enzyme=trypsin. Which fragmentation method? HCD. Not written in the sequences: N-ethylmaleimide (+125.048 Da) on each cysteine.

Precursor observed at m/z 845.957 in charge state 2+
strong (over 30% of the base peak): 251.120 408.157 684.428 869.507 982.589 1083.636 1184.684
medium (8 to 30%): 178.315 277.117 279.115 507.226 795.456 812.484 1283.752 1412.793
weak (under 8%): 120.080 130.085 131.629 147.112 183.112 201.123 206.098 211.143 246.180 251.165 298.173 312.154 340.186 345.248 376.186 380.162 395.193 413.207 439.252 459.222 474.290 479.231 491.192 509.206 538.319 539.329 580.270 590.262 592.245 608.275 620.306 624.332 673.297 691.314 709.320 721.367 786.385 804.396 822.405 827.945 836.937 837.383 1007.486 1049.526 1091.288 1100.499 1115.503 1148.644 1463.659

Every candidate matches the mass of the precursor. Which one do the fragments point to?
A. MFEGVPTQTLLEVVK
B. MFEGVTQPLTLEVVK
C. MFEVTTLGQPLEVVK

Answer: C, MFEVTTLGQPLEVVK. A count of matched b and y ions gives 8 for A, 8 for B and 19 for C.

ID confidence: 99%
Peak labels: 120.080 = F immonium; 130.085 = y_1-NH3; 147.112 = y_1; 183.112 = internal VT-H2O; 201.123 = internal VT; 211.143 = internal PL; 246.180 = y_2; 251.120 = a_2; 277.117 = internal FE; 279.115 = b_2; 340.186 = internal PLE; 345.248 = y_3; 376.186 = internal FEV; 380.162 = a_3; 408.157 = b_3; 439.252 = internal PLEV; 474.290 = y_4; 479.231 = a_4; 507.226 = b_4; 538.319 = internal PLEVV; 590.262 = b_5-H2O; 608.275 = b_5; 684.428 = y_6; 691.314 = b_6-H2O; 709.320 = b_6; 795.456 = y_7-NH3; 804.396 = b_7-H2O; 812.484 = y_7; 822.405 = b_7; 869.507 = y_8; 982.589 = y_9; 1007.486 = b_9; 1083.636 = y_10; 1184.684 = y_11; 1283.752 = y_12; 1412.793 = y_13